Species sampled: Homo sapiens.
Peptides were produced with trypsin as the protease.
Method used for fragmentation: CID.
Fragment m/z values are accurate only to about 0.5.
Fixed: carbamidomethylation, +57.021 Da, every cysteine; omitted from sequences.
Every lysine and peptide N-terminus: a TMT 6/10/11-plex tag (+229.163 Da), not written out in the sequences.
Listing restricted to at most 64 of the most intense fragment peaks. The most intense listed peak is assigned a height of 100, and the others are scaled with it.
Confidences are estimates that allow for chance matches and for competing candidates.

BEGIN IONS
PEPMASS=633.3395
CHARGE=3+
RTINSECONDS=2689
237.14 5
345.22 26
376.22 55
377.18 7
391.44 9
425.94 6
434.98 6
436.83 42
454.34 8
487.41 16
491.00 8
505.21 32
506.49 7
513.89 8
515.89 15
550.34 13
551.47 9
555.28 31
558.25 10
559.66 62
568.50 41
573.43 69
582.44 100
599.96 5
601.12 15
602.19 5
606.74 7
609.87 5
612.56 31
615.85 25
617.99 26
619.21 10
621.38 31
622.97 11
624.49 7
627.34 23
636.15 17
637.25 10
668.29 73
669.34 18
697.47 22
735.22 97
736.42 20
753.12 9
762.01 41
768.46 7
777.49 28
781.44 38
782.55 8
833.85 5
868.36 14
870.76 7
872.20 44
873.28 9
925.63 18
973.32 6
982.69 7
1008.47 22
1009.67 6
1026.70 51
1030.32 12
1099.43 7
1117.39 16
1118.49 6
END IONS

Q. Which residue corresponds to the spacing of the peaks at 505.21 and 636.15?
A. The two peaks differ by 130.94; this matches methionine (M), residue mass 131.04.

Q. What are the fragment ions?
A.
y4: 376.22
y5 +E: 505.21
y6 +M: 636.15
y7 +V: 735.22
y8 +H: 872.20
y8 2+: 436.83
y9 +T: 973.32
y9 2+: 487.41
y10 +G: 1030.32
y10 2+: 515.89
y11 +S: 1117.39
y11 2+: 559.66
y12 2+ +L: 615.85
y15 2+ +PLL: 777.49
b1 +D: 345.22
b3 +PL: 555.28
b4 +L: 668.29
b5 +L: 781.44
b5 2+: 391.44
b6 +S: 868.36
b7 +G: 925.63
b8 +T: 1026.70
b8 2+: 513.89
b9 2+ +H: 582.44
b11 2+ +VM: 697.47
b12 2+ +E: 762.01
b14 2+ +GS: 833.85
y11-H2O: 1099.43
y11-H2O 2+: 550.34
y12-H2O 2+: 606.74
y15-H2O 2+: 768.46
b8-H2O: 1008.47
b9-H2O 2+: 573.43
b10-H2O 2+: 622.97
b12-H2O 2+: 753.12
parent-H2O 3+: 627.34
y4 isotope: 377.18
b4 isotope: 669.34
b5 isotope: 782.55
y8 isotope: 873.28
b8-H2O isotope: 1009.67
y11 isotope: 1118.49

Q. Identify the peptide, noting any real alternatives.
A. DPLLLSGTHVMEGSGR (confidence 99%)

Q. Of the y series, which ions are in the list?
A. y4, y5, y6, y7, y8, y9, y10, y11, y12 and y15.

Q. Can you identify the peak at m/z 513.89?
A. The ion b8 2+ gives the peak at m/z 513.89; it corresponds to the first 8 residues (DPLLLSGT), charge 2+.

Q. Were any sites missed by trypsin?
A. No, none.